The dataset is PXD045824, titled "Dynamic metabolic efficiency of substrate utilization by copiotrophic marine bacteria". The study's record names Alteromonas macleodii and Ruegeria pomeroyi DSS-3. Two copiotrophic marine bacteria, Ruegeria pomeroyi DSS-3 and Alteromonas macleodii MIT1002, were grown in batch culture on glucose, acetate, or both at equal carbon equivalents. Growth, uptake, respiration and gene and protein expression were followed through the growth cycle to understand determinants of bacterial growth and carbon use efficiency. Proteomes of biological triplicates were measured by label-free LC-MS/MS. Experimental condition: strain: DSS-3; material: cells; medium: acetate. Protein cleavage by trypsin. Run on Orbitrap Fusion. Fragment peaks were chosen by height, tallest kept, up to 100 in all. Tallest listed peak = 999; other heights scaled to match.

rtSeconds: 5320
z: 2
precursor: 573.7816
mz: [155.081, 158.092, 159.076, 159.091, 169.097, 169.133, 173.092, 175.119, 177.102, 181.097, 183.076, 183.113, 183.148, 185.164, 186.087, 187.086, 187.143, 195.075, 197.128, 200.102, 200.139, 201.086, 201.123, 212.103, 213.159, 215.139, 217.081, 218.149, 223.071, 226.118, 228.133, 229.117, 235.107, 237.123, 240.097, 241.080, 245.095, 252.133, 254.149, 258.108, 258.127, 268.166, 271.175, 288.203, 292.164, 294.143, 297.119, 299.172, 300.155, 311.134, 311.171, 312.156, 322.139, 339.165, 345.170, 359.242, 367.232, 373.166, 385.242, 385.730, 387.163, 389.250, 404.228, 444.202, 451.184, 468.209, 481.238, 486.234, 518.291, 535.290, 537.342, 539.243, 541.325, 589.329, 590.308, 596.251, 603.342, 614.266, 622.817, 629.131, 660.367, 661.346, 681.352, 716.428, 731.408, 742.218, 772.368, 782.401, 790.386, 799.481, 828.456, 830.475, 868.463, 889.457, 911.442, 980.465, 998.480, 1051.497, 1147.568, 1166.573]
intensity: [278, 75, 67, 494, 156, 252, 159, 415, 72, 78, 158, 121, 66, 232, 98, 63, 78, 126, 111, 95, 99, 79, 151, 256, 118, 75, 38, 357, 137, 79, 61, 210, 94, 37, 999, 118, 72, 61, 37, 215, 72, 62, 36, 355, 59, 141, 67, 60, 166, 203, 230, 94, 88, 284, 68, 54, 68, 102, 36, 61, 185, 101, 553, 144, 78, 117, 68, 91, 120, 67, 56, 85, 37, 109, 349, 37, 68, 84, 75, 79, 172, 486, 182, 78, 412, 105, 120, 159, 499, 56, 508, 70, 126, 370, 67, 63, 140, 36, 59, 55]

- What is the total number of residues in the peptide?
  Peptide length = 9 residues.

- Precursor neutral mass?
  1145.549 Da, from (m/z − 1.00728) × 2.

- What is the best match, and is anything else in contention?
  {"EQVEAWWAK": "99%"}

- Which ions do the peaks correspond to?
  - 218.15: y2 +AK
- 404.23: y3 +W
- 590.31: y4 +W
- 661.35: y5 +A
- 790.39: y6 +E
- 889.46: y7 +V
- 258.11: b2 +EQ
- 200.14: y2-H2O
- 201.12: y2-NH3
- 240.10: b2-H2O
- 241.08: b2-NH3
- 339.17: b3-H2O
- 468.21: b4-H2O
- 539.24: b5-H2O
- 300.16: int. VEA
- 387.16: int. EAW
- 444.20: int. AWW
- 486.23: int. VEAW
- 159.09: W immonium

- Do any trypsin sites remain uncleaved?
  No missed cleavages.

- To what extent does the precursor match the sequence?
  Taking 573.7826 as the calculated m/z, the error equals -1.7 ppm.

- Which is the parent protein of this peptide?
  Uncharacterized protein (SPO1037, Q5LUL7, Ruegeria pomeroyi), residues 162 to 170.